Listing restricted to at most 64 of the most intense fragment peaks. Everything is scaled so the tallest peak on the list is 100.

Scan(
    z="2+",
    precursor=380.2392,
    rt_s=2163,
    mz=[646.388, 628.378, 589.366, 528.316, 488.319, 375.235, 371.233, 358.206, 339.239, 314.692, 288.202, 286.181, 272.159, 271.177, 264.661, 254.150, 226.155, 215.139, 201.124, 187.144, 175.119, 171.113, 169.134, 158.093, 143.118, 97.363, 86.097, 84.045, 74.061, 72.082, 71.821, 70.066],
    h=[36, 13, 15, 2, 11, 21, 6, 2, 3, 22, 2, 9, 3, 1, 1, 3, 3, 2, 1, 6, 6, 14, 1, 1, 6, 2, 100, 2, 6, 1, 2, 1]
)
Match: LGTLSIR
Match probability: 99%
Modifications: none; Elemental formula: C33H62N10O10; Precursor error: -1.6 ppm; Bond coverage: 6 of 6; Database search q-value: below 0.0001; Source protein: Glutamate--tRNA ligase 1 (gltX1, A1B0F1); Protein positions: 244-250; Precursor neutral mass: 758.464 Da; Residues whose order the peaks leave open: none
Ion assignments: Imm-T (74.06) | Imm-L/I (86.10) | a2 (143.12) | y1-17 (158.09) | b2 (171.11) | y1 (175.12) | int TL-28 (187.14) | int LS (201.12) | int TL (215.14) | b3-18 (254.15) | y2-17 (271.18) | b3 (272.16) | y5-18^2 (286.18) | y2 (288.20) | y6-18^2 (314.69) | y3-17 (358.21) | prec-18^2 (371.23) | y3 (375.24) | y4 (488.32) | y5 (589.37) | y6-18 (628.38) | y6 (646.39)

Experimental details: The specimen is from Paracoccus denitrificans SD1. Sample conditions: material: cells. Protein cleavage by trypsin. MS/MS on Orbitrap Exploris 480, fragmentation by HCD.